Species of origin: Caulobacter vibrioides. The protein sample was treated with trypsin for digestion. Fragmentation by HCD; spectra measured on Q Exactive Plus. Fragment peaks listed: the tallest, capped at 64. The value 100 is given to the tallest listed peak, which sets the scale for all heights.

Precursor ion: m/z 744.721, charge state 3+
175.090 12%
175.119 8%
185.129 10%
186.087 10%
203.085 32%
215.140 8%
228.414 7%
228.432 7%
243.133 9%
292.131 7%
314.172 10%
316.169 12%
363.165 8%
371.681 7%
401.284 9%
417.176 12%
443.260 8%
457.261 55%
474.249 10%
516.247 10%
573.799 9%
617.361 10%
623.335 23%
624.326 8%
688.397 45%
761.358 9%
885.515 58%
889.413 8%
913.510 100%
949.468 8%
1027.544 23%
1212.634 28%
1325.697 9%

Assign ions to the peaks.
175.119 -> y1, 401.284 -> y3, 617.361 -> y5, 688.397 -> y6, 913.510 -> y8, 457.261 -> y8²⁺, 1027.544 -> y9, 1212.634 -> y11, 203.085 -> b2, 316.169 -> b3, 889.413 -> b9-H2O, 175.090 -> a2, 185.129 -> int. AL, 186.087 -> int. GQ, 292.131 -> int. YQ, 363.165 -> int. AYQ

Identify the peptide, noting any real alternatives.
MALASAYQAIGQNPQATDLIR
Posterior probability: 99%